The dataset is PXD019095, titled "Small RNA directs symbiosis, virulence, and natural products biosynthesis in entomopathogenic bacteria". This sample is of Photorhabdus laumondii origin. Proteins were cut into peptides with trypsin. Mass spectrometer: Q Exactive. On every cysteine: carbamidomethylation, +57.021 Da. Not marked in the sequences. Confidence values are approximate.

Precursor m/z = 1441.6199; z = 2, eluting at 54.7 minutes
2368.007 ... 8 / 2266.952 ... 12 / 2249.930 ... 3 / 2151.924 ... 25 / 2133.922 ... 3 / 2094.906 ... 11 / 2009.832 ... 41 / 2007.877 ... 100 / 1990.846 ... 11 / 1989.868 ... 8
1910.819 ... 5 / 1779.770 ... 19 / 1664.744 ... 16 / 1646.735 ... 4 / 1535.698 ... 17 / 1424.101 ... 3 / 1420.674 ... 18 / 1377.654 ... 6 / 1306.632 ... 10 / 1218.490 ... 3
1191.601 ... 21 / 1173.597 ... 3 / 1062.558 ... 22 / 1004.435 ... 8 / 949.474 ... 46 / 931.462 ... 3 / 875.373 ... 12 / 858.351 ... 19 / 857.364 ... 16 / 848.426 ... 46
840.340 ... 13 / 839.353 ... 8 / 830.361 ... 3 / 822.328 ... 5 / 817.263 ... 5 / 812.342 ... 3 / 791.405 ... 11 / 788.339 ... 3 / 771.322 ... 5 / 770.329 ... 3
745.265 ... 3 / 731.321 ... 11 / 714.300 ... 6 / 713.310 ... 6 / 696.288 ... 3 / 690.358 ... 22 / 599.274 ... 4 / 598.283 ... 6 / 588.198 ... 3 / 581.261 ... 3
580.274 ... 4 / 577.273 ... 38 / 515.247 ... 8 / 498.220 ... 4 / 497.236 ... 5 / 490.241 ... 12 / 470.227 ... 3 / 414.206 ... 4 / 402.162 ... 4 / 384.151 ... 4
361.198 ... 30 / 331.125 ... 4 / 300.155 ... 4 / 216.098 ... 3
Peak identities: 361.198 y2, 490.241 y3, 577.273 y4, 690.358 y5, 791.405 y6, 848.426 y7, 949.474 y8, 1062.558 y9, 1191.601 y10, 1306.632 y11, 1420.674 y12, 1535.698 y13, 1664.744 y14, 1779.770 y15, 1910.819 y16, 2007.877 y17, 1004.435 y17^2+, 2094.906 y18, 2151.924 y19, 2266.952 y20, 2368.007 y21, 300.155 b3, 515.247 b5, 731.321 b7, 788.339 b8, 875.373 b9, 1218.490 b12, 931.462 y8-H2O, 1173.597 y10-H2O, 1646.735 y14-H2O, 1989.868 y17-H2O, 1990.846 y17-NH3, 2133.922 y19-H2O, 2249.930 y20-NH3, 497.236 b5-H2O, 498.220 b5-NH3, 598.283 b6-H2O, 599.274 b6-NH3, 713.310 b7-H2O, 714.300 b7-NH3, 770.329 b8-H2O, 771.322 b8-NH3, 857.364 b9-H2O, 858.351 b9-NH3, 216.098 int NT, 331.125 int DNT, 402.162 int ADNT, 588.198 int PMDED
Peptide call: LADNTTDGSPMDEDNDELTGTLSEWR
Confidence: firm, 99%
Mods: none; Chemical formula: C117H180N32O51S; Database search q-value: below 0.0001; Observed mass: 2881.225 Da